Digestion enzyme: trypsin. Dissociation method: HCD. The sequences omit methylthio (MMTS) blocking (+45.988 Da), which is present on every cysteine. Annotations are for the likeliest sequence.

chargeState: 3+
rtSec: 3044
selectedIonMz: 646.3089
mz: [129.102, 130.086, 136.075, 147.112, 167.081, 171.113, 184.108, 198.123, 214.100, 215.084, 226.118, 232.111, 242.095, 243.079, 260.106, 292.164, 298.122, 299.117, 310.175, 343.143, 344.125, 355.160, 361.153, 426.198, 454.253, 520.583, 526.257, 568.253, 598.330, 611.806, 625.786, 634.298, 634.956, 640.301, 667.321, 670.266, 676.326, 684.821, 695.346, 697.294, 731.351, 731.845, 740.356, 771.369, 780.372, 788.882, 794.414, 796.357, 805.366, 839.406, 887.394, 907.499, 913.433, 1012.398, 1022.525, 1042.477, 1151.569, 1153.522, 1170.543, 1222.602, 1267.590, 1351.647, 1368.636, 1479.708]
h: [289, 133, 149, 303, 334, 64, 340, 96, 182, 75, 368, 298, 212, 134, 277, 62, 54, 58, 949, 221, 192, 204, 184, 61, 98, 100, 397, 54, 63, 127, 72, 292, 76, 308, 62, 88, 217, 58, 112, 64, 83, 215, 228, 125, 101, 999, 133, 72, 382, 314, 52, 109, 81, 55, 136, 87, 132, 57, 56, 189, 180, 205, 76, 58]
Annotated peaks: 147.11 -> y1 +K; 310.18 -> y2 +Y; 695.35 -> y5 +RND; 794.41 -> y6 +V; 907.50 -> y7 +I; 454.25 -> y7²⁺; 1022.53 -> y8 +D; 1151.57 -> y9 +E; 1222.60 -> y10 +A; 611.81 -> y10²⁺; 1351.65 -> y11 +E; 676.33 -> y11²⁺; 1479.71 -> y12 +Q; 740.36 -> y12²⁺; 788.88 -> y13²⁺ +P; 526.26 -> y13³⁺; 839.41 -> y14²⁺ +T; 260.11 -> b2 +QM; 361.15 -> b3 +T; 129.10 -> y1-H2O; 130.09 -> y1-NH3; 292.16 -> y2-H2O; 667.32 -> y11-H2O²⁺; 731.35 -> y12-H2O²⁺; 731.85 -> y12-NH3²⁺; 780.37 -> y13-NH3²⁺; 242.10 -> b2-H2O; 243.08 -> b2-NH3; 343.14 -> b3-H2O; 344.13 -> b3-NH3; 568.25 -> b5-H2O; 697.29 -> b6-H2O; 1012.40 -> b9-H2O; 805.37 -> b14-H2O²⁺; 887.39 -> b15-NH3²⁺; 232.11 -> a2; 640.30 -> p-H2O³⁺; 198.12 -> int PQ-CO; 226.12 -> int PQ; 355.16 -> int PQE; 426.20 -> int PQEA; 670.27 -> int PQEAED; 136.08 -> immonium Y
Possible sequences:
1. QMTPQEAEDIVRNDYK, probability 0.99
Theoretical neutral mass: 1935.8996 Da
Share of listed intensity explained: 78%